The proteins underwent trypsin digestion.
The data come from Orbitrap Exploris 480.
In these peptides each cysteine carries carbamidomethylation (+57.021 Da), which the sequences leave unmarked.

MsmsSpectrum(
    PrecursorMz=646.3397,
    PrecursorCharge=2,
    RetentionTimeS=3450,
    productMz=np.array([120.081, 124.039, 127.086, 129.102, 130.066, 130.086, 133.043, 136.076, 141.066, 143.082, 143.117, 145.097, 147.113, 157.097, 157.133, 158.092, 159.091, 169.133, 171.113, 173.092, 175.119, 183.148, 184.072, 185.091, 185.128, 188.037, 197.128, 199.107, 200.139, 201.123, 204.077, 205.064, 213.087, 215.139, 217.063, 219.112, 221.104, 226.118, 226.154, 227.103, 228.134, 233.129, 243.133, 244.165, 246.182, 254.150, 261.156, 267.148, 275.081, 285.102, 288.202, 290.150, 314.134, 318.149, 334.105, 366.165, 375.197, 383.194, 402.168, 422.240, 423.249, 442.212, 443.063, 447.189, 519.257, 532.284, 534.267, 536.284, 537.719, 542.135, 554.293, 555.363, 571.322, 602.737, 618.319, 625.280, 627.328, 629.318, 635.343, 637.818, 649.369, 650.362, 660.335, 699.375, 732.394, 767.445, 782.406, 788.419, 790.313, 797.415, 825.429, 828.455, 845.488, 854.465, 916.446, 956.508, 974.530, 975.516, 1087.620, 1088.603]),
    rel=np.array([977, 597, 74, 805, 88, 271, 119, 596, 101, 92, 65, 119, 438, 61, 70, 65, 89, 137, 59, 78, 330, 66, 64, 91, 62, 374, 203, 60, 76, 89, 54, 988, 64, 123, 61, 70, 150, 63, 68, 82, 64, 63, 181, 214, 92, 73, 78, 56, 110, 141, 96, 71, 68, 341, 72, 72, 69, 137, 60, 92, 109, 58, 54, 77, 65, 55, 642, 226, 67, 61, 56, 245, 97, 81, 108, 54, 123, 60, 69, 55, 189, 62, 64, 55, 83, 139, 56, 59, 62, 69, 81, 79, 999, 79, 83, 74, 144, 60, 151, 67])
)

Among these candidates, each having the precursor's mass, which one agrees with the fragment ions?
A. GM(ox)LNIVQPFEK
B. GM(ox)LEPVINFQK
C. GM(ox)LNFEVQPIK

B, i.e. GM(ox)LEPVINFQK.

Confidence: 99%
Marked peaks: y1 (147.113), y3 (422.240), y4 (536.284), y5 (649.369), y7 (845.488), y7 2+ (423.249), y8 (974.530), y9 (1087.620), b2 (205.064), b3 (318.149), b4 (447.189), y1-H2O (129.102), y1-NH3 (130.086), y4-NH3 (519.257), y7-NH3 (828.455), b2-CH4SO (141.066), b3-CH4SO (254.150), b4-CH4SO (383.194), a3 (290.150), int PVINF (571.322), F immonium (120.081)